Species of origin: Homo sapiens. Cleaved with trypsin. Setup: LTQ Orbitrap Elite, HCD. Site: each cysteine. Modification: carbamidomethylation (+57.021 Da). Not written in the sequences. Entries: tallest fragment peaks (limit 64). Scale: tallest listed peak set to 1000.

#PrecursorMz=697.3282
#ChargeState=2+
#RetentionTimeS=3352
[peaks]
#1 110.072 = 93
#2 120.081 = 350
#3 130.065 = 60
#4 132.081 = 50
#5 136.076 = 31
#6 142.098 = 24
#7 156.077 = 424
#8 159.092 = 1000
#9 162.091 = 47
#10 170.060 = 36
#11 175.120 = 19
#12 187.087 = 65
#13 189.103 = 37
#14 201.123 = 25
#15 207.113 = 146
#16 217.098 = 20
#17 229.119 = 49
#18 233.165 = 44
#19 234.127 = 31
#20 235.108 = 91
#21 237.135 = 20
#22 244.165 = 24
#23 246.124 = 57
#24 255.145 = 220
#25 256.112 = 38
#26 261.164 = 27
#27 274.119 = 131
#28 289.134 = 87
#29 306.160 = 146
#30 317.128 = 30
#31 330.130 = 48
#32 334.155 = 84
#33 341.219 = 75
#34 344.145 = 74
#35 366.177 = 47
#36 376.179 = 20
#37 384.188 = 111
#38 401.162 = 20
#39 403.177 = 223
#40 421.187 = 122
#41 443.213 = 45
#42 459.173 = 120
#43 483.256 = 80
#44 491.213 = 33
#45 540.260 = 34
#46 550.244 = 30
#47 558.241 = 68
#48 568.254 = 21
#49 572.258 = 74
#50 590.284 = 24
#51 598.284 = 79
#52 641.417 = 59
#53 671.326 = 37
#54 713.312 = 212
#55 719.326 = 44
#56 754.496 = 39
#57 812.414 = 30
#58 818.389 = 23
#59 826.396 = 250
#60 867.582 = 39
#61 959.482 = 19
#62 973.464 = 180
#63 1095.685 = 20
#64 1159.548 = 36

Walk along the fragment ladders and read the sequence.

With a charge of 2+, the precursor at m/z 697.3282 amounts to 1392.642 Da as a neutral molecule.

y ladder (C-terminus first), start = water + proton (19.018):
y1 156.077: +137.059 = H
y2 255.145: +99.068 = V
y3 384.188: +129.043 = E
y4 483.256: +99.068 = V
y5 598.284: +115.028 = D
y6 713.312: +115.028 = D
y7 826.396: +113.084 = L/I
y8 973.464: +147.068 = F
y9 1159.548: +186.084 = W
What is left from the last y ion to MH+: 234.10 = maybe A + Y, or F + S, or H + P; order not shown

b-ion series, N-terminus onward, starting at 1.007 (a proton):
b2 235.108: +234.101 = maybe A + Y, or F + S, or H + P; order not shown
b3 421.187: +186.079 = W
b4 568.254: +147.067 = F

Partial sequence: {234.101}WFLDDVEVH. Leu and Ile weigh the same, so both are written L.

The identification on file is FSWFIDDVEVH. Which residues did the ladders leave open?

234.101: FS, 234.100 by calculation
The whole peptide comes to 1392.635 Da, against 1392.642 measured.

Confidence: firm
Identified fragments: y1 = 156.077; y2 = 255.145; y3 = 384.188; y4 = 483.256; y5 = 598.284; y6 = 713.312; y7 = 826.396; y8 = 973.464; y9 = 1159.548; b2 = 235.108; b3 = 421.187; b4 = 568.254; y2-H2O = 237.135; y3-H2O = 366.177; b2-H2O = 217.098; b3-H2O = 403.177; b4-H2O = 550.244; a2 = 207.113; a4 = 540.260; internal ID-CO = 201.123; internal ID = 229.119; internal SW-CO = 246.124; internal SW = 274.119; internal WF-CO = 306.160; internal DDV = 330.130; internal WF = 334.155; internal IDD = 344.145; internal IDDV = 443.213; internal DDVE = 459.173; internal FIDD = 491.213; imm H = 110.072; imm F = 120.081; imm W = 159.092